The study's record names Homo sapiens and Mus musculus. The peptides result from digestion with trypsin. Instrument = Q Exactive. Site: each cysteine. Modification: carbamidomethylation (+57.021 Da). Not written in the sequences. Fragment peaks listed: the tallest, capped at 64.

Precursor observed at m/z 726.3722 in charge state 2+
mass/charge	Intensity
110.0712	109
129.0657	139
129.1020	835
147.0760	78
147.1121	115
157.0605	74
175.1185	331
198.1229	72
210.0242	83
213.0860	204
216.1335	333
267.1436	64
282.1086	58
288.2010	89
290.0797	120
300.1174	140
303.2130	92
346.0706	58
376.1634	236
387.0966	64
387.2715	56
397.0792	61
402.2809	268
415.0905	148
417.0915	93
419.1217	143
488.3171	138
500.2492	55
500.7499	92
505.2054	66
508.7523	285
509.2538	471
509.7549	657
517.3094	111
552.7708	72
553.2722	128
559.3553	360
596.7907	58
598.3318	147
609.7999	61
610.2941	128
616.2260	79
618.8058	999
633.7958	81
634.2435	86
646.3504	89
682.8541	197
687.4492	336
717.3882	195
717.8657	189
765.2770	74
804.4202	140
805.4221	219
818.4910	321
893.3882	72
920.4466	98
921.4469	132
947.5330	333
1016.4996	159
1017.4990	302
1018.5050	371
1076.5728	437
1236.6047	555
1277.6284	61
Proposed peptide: SKCEEMKATVIR
Chance of being right: 0.99
Modified residues: only the fixed ones
Matched intensity: 45%
Observed mass: 1450.730 Da
Ion assignments:
y1	175.1185
b2-H2O	198.1229
b2	216.1335
y2	288.2010
int CE	290.0797
b3	376.1634
y3	387.2715
int CEE	419.1217
y4	488.3171
b4	505.2054
y5	559.3553
y10-H2O^2	609.7999
y10-NH3^2	610.2941
y10^2	618.8058
b5	634.2435
y11^2	682.8541
y6	687.4492
y7	818.4910
b7	893.3882
y8	947.5330
y9	1076.5728
y10	1236.6047
b11	1277.6284